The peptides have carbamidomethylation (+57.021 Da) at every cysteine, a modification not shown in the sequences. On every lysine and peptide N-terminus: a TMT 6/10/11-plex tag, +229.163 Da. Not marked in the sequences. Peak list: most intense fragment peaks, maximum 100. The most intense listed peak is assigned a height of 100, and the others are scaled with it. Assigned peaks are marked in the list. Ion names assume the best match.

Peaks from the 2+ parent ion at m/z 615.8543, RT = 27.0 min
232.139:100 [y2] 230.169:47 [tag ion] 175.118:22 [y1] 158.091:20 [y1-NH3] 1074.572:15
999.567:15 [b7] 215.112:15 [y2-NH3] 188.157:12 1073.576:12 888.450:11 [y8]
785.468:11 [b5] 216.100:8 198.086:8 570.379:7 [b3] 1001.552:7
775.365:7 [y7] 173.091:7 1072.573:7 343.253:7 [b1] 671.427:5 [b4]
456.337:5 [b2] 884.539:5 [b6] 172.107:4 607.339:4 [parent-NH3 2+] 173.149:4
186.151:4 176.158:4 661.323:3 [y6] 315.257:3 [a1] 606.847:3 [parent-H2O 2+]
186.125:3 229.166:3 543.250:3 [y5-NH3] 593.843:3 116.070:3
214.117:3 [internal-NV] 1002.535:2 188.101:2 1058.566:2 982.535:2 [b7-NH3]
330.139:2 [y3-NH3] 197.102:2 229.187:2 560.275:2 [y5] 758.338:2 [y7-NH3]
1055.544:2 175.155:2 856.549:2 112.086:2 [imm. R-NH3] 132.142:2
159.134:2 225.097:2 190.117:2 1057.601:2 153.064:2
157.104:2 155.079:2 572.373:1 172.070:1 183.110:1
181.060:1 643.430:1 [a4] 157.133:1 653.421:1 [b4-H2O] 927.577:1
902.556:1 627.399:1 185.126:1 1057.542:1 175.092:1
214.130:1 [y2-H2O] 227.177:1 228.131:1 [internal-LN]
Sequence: LLNTNVDGR
Conf.: secure
Share of listed intensity explained: 67% | Cleavages seen: 8 of 8 | Measured neutral mass: 1229.694 Da | Residues whose order the peaks leave open: none

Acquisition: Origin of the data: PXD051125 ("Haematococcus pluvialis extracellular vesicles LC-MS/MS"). Sample details: organism: Haematococcus pluvialis; material: extracellular vesicles from culture medium; treatment: high light (350 µmol/m2/s) and sodium acetate (45 mM) stress; extract: exosome protein extraction kit, tryptic peptides; method: TMT labelling, HPLC fractionation, LC-MS/MS. Cleavage enzyme: trypsin.